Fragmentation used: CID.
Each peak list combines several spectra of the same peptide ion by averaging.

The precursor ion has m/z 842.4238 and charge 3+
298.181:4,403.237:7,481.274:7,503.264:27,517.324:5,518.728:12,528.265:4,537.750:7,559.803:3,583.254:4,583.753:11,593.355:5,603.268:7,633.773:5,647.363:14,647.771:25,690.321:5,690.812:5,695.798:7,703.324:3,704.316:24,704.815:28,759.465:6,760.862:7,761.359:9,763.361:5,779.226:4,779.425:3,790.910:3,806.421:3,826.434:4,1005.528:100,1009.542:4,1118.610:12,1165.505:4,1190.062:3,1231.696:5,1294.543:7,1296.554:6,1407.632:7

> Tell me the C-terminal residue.
Residue: lysine (K).

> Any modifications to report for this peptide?
Yes, the peptide bears carbamidomethylation on C8.

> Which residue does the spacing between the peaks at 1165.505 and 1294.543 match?
The observed gap, 129.038, agrees with the residue mass of glutamate (E), 129.043.

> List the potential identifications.
RVFIMDNC[+57.0215]EELIPEWLSFVK, 99%

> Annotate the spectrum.
403.237 is b3, 503.264 is y8(2+), 518.728 is b8(2+), 559.803 is y9(2+), 583.254 is b9(2+), 593.355 is y5, 647.363 is b5, 647.771 is b10(2+), 695.798 is b11-NH3(2+), 704.316 is b11(2+), 704.815 is b11(2+) M+1, 760.862 is b12(2+), 761.359 is b12(2+) M+1, 779.425 is y6, 1005.528 is y8, 1118.610 is y9, 1165.505 is b9, 1190.062 is b19(2+), 1231.696 is y10, 1294.543 is b10, 1407.632 is b11

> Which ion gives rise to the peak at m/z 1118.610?
m/z 1118.610 is identified as y9, representing the last 9 residues (IPEWLSFVK), charge 1+.

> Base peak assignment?
For m/z 1005.528, the assignment is y8: the last 8 residues (PEWLSFVK), charge 1+.

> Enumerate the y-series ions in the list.
y5, y6, y8, y9 and y10.